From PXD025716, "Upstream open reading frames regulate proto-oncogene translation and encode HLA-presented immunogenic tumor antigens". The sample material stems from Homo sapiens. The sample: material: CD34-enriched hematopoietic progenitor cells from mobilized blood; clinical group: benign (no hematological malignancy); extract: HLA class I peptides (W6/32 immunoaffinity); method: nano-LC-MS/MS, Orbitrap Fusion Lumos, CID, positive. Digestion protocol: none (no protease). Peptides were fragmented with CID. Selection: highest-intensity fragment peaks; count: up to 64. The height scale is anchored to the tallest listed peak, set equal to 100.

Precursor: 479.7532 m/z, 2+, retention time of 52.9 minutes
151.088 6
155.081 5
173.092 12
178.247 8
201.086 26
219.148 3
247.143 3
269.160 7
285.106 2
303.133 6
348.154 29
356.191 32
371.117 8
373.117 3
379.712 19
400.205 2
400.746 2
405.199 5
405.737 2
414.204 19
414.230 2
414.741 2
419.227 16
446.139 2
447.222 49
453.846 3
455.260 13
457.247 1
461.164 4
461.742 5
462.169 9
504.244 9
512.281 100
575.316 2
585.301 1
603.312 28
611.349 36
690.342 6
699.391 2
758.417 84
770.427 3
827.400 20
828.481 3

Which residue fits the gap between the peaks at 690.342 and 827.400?
Gap: 137.058 | Match: histidine (H) | Residue mass: 137.059

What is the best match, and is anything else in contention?
1. AEFVGVSHL (very high)

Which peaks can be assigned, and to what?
{"173.092": "a2", "201.086": "b2", "219.148": "internal FV-CO", "247.143": "internal FV", "269.160": "y2", "348.154": "b3", "356.191": "y3", "379.712": "y7^2+", "405.199": "b8-H2O^2+", "414.204": "b8^2+", "419.227": "a4", "447.222": "b4", "455.260": "y4", "504.244": "b5", "512.281": "y5", "575.316": "a6", "585.301": "b6-H2O", "603.312": "b6", "611.349": "y6", "690.342": "b7", "758.417": "y7", "827.400": "b8"}

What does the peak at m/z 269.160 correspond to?
Peak at m/z 269.160, assigned y2: the last 2 residues (HL), charge 1+.

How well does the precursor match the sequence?
The theoretical value, m/z 479.7533, yields a relative error of -0.1 ppm.